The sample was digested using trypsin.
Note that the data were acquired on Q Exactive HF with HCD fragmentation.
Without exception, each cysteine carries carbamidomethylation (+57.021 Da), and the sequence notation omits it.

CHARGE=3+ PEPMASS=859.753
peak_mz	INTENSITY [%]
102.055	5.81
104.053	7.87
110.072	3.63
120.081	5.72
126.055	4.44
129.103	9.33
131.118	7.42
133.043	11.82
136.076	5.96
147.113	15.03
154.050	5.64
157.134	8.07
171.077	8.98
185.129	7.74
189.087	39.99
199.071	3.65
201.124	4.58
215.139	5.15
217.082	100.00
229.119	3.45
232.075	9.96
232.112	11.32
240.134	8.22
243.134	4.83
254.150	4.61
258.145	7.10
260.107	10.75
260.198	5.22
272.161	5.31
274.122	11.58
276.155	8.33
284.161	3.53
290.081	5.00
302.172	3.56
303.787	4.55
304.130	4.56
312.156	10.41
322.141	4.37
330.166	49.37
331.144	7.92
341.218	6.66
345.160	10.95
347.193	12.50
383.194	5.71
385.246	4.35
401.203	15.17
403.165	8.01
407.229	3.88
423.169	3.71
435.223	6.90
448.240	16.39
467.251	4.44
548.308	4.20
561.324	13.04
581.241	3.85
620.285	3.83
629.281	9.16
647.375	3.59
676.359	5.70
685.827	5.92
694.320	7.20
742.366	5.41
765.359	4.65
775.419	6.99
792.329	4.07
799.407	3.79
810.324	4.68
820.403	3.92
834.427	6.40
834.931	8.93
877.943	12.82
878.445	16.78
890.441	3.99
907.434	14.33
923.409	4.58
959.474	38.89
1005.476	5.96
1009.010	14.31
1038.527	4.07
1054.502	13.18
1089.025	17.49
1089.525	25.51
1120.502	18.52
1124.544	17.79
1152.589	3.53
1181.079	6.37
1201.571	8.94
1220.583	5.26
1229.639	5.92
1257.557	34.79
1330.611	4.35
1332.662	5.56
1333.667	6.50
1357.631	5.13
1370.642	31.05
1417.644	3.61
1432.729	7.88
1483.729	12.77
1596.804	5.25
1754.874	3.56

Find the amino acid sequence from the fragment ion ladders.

The precursor ion (m/z 859.753, charge 3+) has a neutral mass of 2576.237 Da.

The y series is read from the C-terminus and starts from water plus a proton (19.018):
y1 147.113: +128.095 = K
y2 276.155: +129.042 = E
y3 347.193: +71.038 = A
y4 448.240: +101.047 = T
y5 561.324: +113.084 = L/I
y7 775.419: +214.095 = a gap, perhaps D + V
y8 890.441: +115.022 = D
y9 1005.476: +115.035 = D
y10 1120.502: +115.026 = D
y11 1257.557: +137.055 = H
y12 1370.642: +113.085 = L/I
y13 1483.729: +113.087 = L/I
y14 1596.804: +113.075 = L/I
y16 1754.874: +158.070 = a gap, perhaps A + S, or G + T
Going from the last y ion to the whole peptide (MH+): 822.37 = unidentified residues

b ladder (N-terminus first), start = proton (1.007):
b2 217.082: +216.075 = a gap, perhaps D + T, or E + S
b3 330.166: +113.084 = L/I
b4 401.203: +71.037 = A

Joining the ladders at b 401.203 and y 1754.874: 422.17 = unidentified residues

What the steps support is [216.075 Da]LA[422.17 Da][158.070 Da]LLLHDDD[214.095 Da]LTAEK; they leave the rest open. L = Leu or Ile.

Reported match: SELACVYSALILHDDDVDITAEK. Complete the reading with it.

Gap 216.075 -> SE (216.075)
Gap 422.17 -> C(+57.02)VY (422.162)
Gap 158.070 -> SA (158.069)
Gap 214.095 -> VD (214.095)
The whole peptide comes to 2576.232 Da, against 2576.237 measured.

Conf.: 99%
Peak identities:
147.113	y1
276.155	y2
347.193	y3
448.240	y4
561.324	y5
775.419	y7
890.441	y8
1005.476	y9
1120.502	y10
1257.557	y11
629.281	y11++
1370.642	y12
685.827	y12++
1483.729	y13
742.366	y13++
1596.804	y14
834.427	y15++
1754.874	y16
877.943	y16++
959.474	y17++
1009.010	y18++
1089.025	y19++
1124.544	y20++
1181.079	y21++
217.082	b2
330.166	b3
401.203	b4
129.103	y1-H2O
258.145	y2-H2O
272.161	y5-H2O++
199.071	b2-H2O
312.156	b3-H2O
383.194	b4-H2O
189.087	a2
302.172	a3
157.134	int LA-CO
185.129	int LA
201.124	int DI-CO
215.139	int IT
229.119	int DI
232.075	int AC
232.112	int CV-CO
243.134	int EL
260.107	int CV
304.130	int YSA-H2O
322.141	int YSA
331.144	int ACV
345.160	int LAC
385.246	int SALI
423.169	int CVY
435.223	int YSAL
102.055	immonium E
110.072	immonium H
133.043	immonium C(cam)
136.076	immonium Y
834.931	y15++ iso1
878.445	y16++ iso1
1089.525	y19++ iso1